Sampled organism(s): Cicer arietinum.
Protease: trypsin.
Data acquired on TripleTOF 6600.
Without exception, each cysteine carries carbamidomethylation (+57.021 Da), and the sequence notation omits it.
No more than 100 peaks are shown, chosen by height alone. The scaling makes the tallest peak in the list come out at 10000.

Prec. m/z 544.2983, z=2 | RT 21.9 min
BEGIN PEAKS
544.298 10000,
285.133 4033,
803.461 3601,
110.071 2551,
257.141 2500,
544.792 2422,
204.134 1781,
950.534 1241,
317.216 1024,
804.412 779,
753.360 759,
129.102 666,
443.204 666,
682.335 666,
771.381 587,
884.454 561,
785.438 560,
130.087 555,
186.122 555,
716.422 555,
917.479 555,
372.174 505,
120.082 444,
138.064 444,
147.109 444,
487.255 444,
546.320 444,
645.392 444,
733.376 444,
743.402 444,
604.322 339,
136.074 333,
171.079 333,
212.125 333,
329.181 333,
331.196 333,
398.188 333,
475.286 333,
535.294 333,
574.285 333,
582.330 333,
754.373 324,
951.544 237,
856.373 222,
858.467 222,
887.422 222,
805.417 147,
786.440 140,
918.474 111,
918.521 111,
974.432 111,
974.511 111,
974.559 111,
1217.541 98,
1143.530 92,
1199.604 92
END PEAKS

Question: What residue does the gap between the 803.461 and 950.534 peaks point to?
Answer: The distance between the peaks is 147.073, which fits the residue mass of phenylalanine (F), 147.068.

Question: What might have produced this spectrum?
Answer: {"HFSAVASALGK": "99%"}

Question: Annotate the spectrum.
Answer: imm H 110.071, imm F 120.082, y1-18 129.102, y1-17 130.087, y2-18 186.122, y2 204.134, a2 257.141, b2 285.133, y3 317.216, internal SAVA 329.181, b4 443.204, y5 475.286, parent-18(2+) 535.294, parent(2+) 544.298, y6 546.320, y7 645.392, b7-18 682.335, y8 716.422, b8-18 753.360, b8 771.381, y9-18 785.438, y9-18 M+1 786.440, y9 803.461, b9 884.454, y10 950.534, y10 M+1 951.544